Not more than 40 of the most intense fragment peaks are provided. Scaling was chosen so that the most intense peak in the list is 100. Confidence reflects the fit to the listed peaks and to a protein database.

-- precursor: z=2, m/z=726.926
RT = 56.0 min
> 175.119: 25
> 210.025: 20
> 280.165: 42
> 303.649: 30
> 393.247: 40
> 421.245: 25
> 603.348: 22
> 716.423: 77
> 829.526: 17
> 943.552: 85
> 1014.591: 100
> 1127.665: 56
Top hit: EPVLANIITLVDR
Chance of being right: 0.99
Alternatives: none found
Theoretical neutral mass: 1451.8348 Da; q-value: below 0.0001; Protein: Isochorismatase (RAM_26085, A0A9R0UAC5); Location: 29-41; Observed mass: 1451.837 Da
Annotated peaks: 175.119 = y(1), 421.245 = b(4)-H2O, 603.348 = y(5), 716.423 = y(6), 829.526 = y(7), 943.552 = y(8), 1014.591 = y(9), 1127.665 = y(10)

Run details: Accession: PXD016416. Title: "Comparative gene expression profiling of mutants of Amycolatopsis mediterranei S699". The sample was sourced from Amycolatopsis mediterranei S699. The sample: material: cells. Proteins were subjected to digestion with trypsin. Which instrument? Q Exactive.